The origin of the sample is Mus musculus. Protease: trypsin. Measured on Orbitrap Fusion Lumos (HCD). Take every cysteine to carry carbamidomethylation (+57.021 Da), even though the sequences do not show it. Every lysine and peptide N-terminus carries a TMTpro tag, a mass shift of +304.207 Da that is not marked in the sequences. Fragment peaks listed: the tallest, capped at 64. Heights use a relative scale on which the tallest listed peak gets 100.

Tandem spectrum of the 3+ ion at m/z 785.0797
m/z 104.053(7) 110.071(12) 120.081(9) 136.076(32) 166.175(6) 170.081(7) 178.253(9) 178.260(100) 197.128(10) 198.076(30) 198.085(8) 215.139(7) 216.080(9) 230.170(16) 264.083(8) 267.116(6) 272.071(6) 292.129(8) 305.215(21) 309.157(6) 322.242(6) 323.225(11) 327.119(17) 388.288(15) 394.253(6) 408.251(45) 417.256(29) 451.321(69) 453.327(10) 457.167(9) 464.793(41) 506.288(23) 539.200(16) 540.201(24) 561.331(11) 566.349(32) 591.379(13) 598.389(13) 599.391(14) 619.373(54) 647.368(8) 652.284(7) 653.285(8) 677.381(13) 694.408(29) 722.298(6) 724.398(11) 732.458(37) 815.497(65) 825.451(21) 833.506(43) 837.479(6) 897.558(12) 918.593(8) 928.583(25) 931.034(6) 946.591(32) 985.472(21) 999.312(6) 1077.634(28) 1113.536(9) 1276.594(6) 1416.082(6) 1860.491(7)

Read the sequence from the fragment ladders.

Precursor m/z 785.0797, charge 3+, neutral mass 2352.217 Da.

The y-ion series, read from the C-terminus, with a start of 19.018 (water plus a proton):
y1 451.321: +432.303 = K(+304.21)
y2 566.349: +115.028 = D
y3 694.408: +128.059 = Q
y4 825.451: +131.043 = M
y5 985.472: +160.021 = C(+57.02)
y6 1113.536: +128.064 = Q
y7 1276.594: +163.058 = Y
Last y ion to MH+: 1076.63 = a gap, not read here

b ladder (N-terminus first), start = proton (1.007):
b2 506.288: +505.281 = a gap consistent with N + S, after taking off the terminal +304.21
b3 619.373: +113.085 = L/I
b4 732.458: +113.085 = L/I
b5 833.506: +101.048 = T
b6 946.591: +113.085 = L/I
b7 1077.634: +131.043 = M

That gives (505.281 Da)LLTLMYQCMQDK; these steps do not settle the rest. Any L could be I.

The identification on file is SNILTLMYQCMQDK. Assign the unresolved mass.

- (+304.21)-SN: calculated 505.282, observed 505.281
The whole peptide comes to 2352.214 Da, against 2352.217 measured.

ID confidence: 0.99
Marked peaks:
y1	451.321
y2	566.349
y3	694.408
y4	825.451
y5	985.472
y6	1113.536
y7	1276.594
b2	506.288
b3	619.373
b4	732.458
b5	833.506
b6	946.591
b7	1077.634
y3-NH3	677.381
b5-H2O	815.497
b6-H2O	928.583
a3	591.379
a6	918.593
internal LT-H2O	197.128
internal LT	215.139
internal YQ	292.129
imm. M	104.053
imm. Y	136.076
cleaved tag	305.215